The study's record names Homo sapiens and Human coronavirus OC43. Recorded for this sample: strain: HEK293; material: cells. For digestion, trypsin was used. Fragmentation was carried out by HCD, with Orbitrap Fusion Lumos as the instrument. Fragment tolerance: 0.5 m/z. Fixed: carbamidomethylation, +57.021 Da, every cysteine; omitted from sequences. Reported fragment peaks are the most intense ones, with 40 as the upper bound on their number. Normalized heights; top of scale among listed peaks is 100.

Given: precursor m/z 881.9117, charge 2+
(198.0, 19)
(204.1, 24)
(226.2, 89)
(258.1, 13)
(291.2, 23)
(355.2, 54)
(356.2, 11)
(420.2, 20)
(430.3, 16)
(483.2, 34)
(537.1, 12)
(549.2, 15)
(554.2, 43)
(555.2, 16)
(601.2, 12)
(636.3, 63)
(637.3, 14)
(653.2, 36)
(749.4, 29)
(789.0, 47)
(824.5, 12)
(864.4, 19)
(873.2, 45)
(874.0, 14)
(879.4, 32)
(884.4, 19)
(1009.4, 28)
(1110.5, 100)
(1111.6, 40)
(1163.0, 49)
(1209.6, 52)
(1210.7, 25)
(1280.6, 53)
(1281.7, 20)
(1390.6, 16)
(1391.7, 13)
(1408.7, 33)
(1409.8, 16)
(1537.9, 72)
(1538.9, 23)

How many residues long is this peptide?
The peptide has 16 residues.

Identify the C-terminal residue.
Residue: lysine (K).

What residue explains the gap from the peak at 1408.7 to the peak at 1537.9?
The gap equals 129.2 and corresponds to glutamate (E), which has a residue mass of 129.0.

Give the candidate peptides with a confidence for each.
{"PQEQAVTEMISEESGK": "secure, 99%"}

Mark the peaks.
198.0 -> a2, 204.1 -> y2, 226.2 -> b2, 291.2 -> y3, 355.2 -> b3, 356.2 -> b3 13C, 420.2 -> y4, 483.2 -> b4, 537.1 -> b5-NH3, 549.2 -> y5, 554.2 -> b5, 555.2 -> b5 13C, 636.3 -> y6, 637.3 -> y6 13C, 653.2 -> b6, 749.4 -> y7, 824.5 -> y15-H2O(2+), 873.2 -> precursor-H2O(2+), 1009.4 -> y9, 1110.5 -> y10, 1111.6 -> y10 13C, 1209.6 -> y11, 1210.7 -> y11 13C, 1280.6 -> y12, 1281.7 -> y12 13C, 1390.6 -> y13-H2O, 1391.7 -> y13-H2O 13C, 1408.7 -> y13, 1409.8 -> y13 13C, 1537.9 -> y14, 1538.9 -> y14 13C

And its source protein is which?
Sentrin-specific protease 2 (SENP2, Q9HC62, Homo sapiens), residues 180 to 195.